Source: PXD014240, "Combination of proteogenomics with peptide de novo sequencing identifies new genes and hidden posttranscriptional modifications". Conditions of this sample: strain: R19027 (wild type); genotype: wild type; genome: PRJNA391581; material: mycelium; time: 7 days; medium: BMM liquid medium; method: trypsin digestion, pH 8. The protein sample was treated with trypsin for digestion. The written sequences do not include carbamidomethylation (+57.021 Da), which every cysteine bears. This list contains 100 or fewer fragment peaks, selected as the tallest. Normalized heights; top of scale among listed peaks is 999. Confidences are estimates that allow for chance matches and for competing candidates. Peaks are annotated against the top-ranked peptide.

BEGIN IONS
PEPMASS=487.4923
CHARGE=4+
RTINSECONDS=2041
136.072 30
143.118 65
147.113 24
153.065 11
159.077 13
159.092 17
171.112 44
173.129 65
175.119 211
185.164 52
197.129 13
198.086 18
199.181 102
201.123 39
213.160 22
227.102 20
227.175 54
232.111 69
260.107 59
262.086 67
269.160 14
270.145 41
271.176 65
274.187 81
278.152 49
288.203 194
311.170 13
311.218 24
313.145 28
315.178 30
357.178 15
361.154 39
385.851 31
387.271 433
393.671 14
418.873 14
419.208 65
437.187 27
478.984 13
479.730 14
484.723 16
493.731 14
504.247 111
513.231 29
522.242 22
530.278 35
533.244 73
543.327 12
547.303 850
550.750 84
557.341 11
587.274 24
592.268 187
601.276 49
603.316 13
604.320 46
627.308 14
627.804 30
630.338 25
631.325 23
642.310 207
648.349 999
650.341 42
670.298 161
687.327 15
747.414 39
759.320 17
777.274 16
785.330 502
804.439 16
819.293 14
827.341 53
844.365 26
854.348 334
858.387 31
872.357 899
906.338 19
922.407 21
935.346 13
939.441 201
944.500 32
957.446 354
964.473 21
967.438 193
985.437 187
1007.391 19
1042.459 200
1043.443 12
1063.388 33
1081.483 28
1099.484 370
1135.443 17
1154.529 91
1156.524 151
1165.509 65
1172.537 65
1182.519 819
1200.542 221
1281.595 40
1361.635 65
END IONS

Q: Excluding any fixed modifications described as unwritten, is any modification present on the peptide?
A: No modifications to list.

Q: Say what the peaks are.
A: 175.12 = y1, 288.20 = y2, 387.27 = y3, 547.30 = y4, 648.35 = y5, 747.41 = y6, 419.21 = b3, 533.24 = b4, 670.30 = b5, 785.33 = b6, 872.36 = b7, 985.44 = b8, 1042.46 = b9, 1099.48 = b10, 1200.54 = b11, 271.18 = y2-NH3, 530.28 = y4-NH3, 630.34 = y5-H2O, 631.33 = y5-NH3, 944.50 = y9-H2O, 854.35 = b7-H2O, 967.44 = b8-H2O, 484.72 = b8-NH3++, 513.23 = b9-NH3++, 1081.48 = b10-H2O, 1182.52 = b11-H2O, 592.27 = b11-NH3++, 1281.60 = b12-H2O, 642.31 = a5, 844.37 = a7, 957.45 = a8, 1172.54 = a11, 143.12 = internal-IG-CO, 159.08 = internal-GT, 171.11 = internal-IG, 173.13 = internal-SI-CO, 185.16 = internal-VI-CO, 201.12 = internal-SI, 213.16 = internal-VI, 232.11 = internal-CV-CO, 260.11 = internal-CV, 262.09 = internal-TC, 361.15 = internal-VTC

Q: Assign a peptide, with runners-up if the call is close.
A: FRDNHDSIGGTVTCVIR
Posterior probability: 99%

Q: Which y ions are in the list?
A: y1, y2, y3, y4, y5 and y6.

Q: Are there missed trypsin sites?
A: missed=1; after R2.

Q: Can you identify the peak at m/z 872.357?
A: The identity of the m/z 872.357 peak is b7: the first 7 residues (FRDNHDS), charge 1+.